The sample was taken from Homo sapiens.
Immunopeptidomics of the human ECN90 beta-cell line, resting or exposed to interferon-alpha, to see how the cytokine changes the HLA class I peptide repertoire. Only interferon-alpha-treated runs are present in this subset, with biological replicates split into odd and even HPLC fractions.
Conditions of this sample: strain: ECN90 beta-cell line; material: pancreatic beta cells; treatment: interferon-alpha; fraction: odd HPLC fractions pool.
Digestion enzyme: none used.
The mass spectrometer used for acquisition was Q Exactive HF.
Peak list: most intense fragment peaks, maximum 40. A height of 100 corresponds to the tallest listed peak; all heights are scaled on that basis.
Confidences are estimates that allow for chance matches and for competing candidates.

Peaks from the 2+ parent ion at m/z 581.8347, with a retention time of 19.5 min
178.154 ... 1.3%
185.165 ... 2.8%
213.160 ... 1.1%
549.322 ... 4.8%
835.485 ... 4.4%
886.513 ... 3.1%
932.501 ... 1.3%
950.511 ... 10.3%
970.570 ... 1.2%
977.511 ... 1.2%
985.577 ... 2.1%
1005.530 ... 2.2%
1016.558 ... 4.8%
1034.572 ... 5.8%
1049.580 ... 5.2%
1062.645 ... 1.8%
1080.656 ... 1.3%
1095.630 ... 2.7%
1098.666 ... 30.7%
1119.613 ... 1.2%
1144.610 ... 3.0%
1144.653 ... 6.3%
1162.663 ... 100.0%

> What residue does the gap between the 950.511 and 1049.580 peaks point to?
The step is 99.069; valine (V) has residue mass 99.068 and matches it.

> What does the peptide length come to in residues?
Number of residues: 9.

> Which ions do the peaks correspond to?
  835.485 y6
  950.511 y7 +D
  1049.580 y8 +V
  213.160 b2 +IV
  1016.558 b8
  886.513 y7-CH4SO
  932.501 y7-H2O
  985.577 y8-CH4SO
  185.165 a2
  1162.663 precursor

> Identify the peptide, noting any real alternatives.
IVDEKM[+15.9949]RKK, near certain, 99%